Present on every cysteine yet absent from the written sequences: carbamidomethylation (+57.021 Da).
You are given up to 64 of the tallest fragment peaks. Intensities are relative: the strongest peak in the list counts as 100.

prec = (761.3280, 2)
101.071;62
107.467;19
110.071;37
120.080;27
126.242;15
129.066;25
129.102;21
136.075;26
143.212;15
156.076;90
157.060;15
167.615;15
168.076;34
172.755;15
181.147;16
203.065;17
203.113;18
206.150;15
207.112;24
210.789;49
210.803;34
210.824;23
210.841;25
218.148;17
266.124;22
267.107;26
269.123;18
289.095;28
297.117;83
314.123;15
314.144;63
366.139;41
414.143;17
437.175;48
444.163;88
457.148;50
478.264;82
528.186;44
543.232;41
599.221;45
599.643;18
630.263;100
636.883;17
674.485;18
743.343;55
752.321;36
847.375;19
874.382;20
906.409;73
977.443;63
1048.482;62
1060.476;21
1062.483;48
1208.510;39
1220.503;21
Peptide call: QGQCAAYLSVCQH [90%]
Modifications: only the fixed ones | Intensity explained: 62% | Backbone bonds with an ion: 9 of 12 | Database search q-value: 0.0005 | From protein: Uncharacterized protein LOC116303960 (LOC116303960, A0A6P8IT64) | Residues: 57-69 | Observed mass: 1520.641 Da | Peptide ends: one end was not made by the enzyme
Fragment matches: 101.071 -> a(1)+ | 110.071 -> imm(H) | 136.075 -> imm(Y) | 156.076 -> y(1)+ | 168.076 -> b(2)-H2O+ | 266.124 -> y(2)-H2O+ | 267.107 -> y(2)-NH3+ | 289.095 -> int(QC) | 297.117 -> b(3)-NH3+ | 314.144 -> b(3)+ | 444.163 -> y(3)+ | 457.148 -> b(4)-NH3+ | 528.186 -> b(5)-NH3+ | 543.232 -> y(4)+ | 599.221 -> b(6)-NH3+ | 630.263 -> y(5)+ | 743.343 -> y(6)+ | 752.321 -> parent-H2O++ | 874.382 -> b(8)-H2O+ | 906.409 -> y(7)+ | 977.443 -> y(8)+ | 1048.482 -> y(9)+ | 1060.476 -> b(10)-H2O+ | 1208.510 -> y(10)+ | 1220.503 -> b(11)-H2O+

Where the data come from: Taxon: Actinia fragacea. Conditions of this sample: extract: SDT buffer protein extract, trypsin digest. Cleavage enzyme: trypsin. Note that the instrument was Q Exactive HF.